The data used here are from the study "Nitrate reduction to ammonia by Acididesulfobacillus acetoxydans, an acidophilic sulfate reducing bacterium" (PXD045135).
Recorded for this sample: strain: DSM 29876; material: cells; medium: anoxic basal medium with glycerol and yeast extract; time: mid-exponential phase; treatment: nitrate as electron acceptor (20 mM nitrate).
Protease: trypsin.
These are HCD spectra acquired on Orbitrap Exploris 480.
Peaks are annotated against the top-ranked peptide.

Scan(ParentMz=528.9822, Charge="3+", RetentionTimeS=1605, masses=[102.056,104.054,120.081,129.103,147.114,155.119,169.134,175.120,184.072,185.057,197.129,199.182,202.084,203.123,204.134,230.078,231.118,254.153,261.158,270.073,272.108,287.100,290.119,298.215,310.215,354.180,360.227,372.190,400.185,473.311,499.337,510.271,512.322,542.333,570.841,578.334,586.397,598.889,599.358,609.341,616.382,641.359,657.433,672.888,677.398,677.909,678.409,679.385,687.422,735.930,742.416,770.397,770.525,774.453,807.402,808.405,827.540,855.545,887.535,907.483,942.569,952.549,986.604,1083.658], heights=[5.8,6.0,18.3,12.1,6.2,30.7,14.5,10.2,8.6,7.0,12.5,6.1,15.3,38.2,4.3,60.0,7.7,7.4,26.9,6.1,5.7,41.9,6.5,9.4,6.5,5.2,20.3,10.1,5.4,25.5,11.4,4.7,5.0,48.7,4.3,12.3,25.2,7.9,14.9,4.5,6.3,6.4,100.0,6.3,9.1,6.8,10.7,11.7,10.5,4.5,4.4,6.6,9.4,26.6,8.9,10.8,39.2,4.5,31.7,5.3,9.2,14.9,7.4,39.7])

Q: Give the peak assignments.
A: Imm-E = 102.06, Imm-M = 104.05, y1 = 175.12, a2 = 203.12, b2 = 231.12, internal MGT-H2O = 272.11, internal MGT = 290.12, internal LPV = 310.22, y10++ = 542.33, y5-NH3 = 599.36, y5 = 616.38, y13++ = 677.91, y13++ 13C = 678.41, y6 = 687.42, y7 = 774.45, y8 = 887.54, y9 = 986.60, y10 = 1083.66

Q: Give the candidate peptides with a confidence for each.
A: VMGTLPVLSAAEIKR
Match confidence: confident
Probably mixed in: NDGIAILVGGK (2+), giving y1 = 147.11, y2 = 204.13, b2 = 230.08, y3 = 261.16, b3 = 287.10, y4 = 360.23, b4 = 400.19, y5 = 473.31, y6 = 586.40, y7 = 657.43, y9 = 827.54, y10 = 942.57